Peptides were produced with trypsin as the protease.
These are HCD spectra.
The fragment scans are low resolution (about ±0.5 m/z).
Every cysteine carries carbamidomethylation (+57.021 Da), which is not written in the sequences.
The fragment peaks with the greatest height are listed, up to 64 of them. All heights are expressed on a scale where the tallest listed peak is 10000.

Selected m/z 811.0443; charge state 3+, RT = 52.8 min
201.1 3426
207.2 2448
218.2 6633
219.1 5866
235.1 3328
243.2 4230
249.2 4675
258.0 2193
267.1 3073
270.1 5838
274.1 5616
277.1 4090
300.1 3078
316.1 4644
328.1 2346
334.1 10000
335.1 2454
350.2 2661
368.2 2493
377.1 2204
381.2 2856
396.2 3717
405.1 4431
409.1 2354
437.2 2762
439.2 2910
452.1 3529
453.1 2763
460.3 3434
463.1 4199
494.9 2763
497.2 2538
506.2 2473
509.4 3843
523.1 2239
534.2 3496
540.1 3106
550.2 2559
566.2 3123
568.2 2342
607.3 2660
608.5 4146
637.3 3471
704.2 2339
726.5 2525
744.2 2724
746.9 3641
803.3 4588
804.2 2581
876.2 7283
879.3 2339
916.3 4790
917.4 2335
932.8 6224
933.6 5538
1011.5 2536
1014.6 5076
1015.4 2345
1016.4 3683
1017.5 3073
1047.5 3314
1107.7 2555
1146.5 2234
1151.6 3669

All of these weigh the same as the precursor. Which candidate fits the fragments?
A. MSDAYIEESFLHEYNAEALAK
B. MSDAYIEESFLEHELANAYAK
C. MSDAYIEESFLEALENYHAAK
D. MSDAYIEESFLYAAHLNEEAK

The answer is B.

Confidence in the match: almost certain
Peak identities:
- y2, 218.2
- b3-H2O, 316.1
- b3, 334.1
- a4, 377.1
- y3, 381.2
- b4, 405.1
- y4, 452.1
- b5-H2O, 550.2
- y5, 566.2
- b5, 568.2
- y6, 637.3
- y13++, 746.9
- y15++, 876.2
- y8, 879.3
- y16++, 932.8
- y9, 1016.4
- b19++, 1107.7